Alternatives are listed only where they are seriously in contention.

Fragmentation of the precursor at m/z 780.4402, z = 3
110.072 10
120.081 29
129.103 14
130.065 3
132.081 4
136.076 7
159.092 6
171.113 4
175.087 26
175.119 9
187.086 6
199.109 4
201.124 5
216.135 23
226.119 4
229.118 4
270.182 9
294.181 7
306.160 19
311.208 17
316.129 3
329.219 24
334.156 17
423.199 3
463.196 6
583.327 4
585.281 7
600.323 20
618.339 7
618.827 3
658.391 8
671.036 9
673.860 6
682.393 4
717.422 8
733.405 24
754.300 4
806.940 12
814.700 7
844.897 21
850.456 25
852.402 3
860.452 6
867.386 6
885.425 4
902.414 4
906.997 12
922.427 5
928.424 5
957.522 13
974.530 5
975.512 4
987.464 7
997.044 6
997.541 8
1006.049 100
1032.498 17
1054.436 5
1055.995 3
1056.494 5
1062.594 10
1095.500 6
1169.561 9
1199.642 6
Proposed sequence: SKLPTLSFPSGVIGVYGAPHRR, probability 90%
Formula: C107H171N31O28
Mass error: +3.3 ppm
Bonds covered: 8 of 21
From protein: Doublecortin domain-containing protein 2B (DCDC2B, A2VCK2)
Order not shown by the fragments: S1-K2, P9-R21
Ions assigned:
H immonium	110.07
F immonium	120.08
Y immonium	136.08
internal IG	171.11
y1	175.12
b2-NH3	199.11
internal LS	201.12
b2	216.14
internal GAP	226.12
internal GVI	270.18
b3-H2O	311.21
b3	329.22
y19³⁺	671.04
y14²⁺	733.41
y15²⁺	806.94
y16²⁺	850.46
y17²⁺	907.00
y18²⁺	957.52
y19-H2O²⁺	997.04
y19-NH3²⁺	997.54
y19²⁺	1006.05
y20²⁺	1062.59

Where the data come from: Biological source: Homo sapiens. The proteins were cleaved with trypsin. Dissociation method: HCD.